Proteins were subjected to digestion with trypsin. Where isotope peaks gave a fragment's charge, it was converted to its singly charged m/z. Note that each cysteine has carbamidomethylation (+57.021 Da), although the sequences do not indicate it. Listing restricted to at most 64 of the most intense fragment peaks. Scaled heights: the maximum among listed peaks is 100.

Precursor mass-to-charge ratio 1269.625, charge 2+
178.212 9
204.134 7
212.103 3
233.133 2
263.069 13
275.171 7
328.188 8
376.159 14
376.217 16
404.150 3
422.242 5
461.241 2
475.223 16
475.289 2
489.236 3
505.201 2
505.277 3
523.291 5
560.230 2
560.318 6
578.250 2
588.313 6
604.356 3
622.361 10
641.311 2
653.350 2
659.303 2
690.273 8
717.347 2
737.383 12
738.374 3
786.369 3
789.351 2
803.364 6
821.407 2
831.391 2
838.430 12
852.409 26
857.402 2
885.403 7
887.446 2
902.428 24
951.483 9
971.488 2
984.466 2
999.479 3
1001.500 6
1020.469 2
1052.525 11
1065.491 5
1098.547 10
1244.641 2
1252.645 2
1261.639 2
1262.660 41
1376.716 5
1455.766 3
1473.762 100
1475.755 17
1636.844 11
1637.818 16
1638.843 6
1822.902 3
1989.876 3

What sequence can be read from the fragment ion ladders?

From precursor m/z 1269.625 and charge 2+, the neutral mass comes to 2537.235 Da.

y series | from C-terminus | start H2O + H+ (19.018):
y2 204.134: +185.116 = maybe G + K; order not shown
y3 275.171: +71.037 = A
y4 376.217: +101.046 = T
y5 475.289: +99.072 = V
y6 622.361: +147.072 = F
y7 737.383: +115.022 = D
y8 852.409: +115.026 = D
y9 951.483: +99.074 = V
y10 1052.525: +101.042 = T
y12 1262.660: +210.135 = maybe L/I + P; order not shown
y13 1376.716: +114.056 = N
y14 1473.762: +97.046 = P
From the final y ion to the full peptide (MH+): 1064.48 = a gap (residues unknown)

b series from the N-terminal end, starting value H+ (1.007):
b? 328.188: +327.181 = a gap (residues unknown)
b? 475.223: +147.035 = M(+15.99)
b? 588.313: +113.090 = L/I
b? 717.347: +129.034 = E
b? 831.391: +114.044 = N
b? 902.428: +71.037 = A
b? 1065.491: +163.063 = Y

The steps fix (327.181 Da)M[+15.9949]LENAYPN(210.135 Da)TVDDFVTA(185.116 Da), where a mass stands for residues that they leave open. Mass does not tell L from I, so L stands for either.

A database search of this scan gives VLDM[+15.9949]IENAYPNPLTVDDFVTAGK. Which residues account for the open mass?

The gap of 327.181 is VLD, calculated 327.179.
The gap of 210.135 is PL, calculated 210.137.
The gap of 185.116 is GK, calculated 185.116.
Its calculated mass is 2537.236 Da, and the precursor gives 2537.235.

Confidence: 99%
What each peak is: y2 (204.13); int(PN) (212.10); int(DM[+15.9949]) (263.07); y3 (275.17); b3 (328.19); y4 (376.22); int(PNPL) (422.24); b4 (475.22); y5 (475.29); int(LDM[+15.9949]I) (489.24); int(PNPLT) (523.29); b5 (588.31); y6 (622.36); int(PLTVDD) (641.31); b6-CH4SO (653.35); b6 (717.35); y7 (737.38); b7 (831.39); b8-CH4SO (838.43); y8 (852.41); b8-NH3 (885.40); b8 (902.43); y9 (951.48); b9-CH4SO (1001.50); y10 (1052.53); b9 (1065.49); b10-CH4SO (1098.55); y12-H2O (1244.64); y12 (1262.66); y13 (1376.72); y14-H2O (1455.77); y14 (1473.76)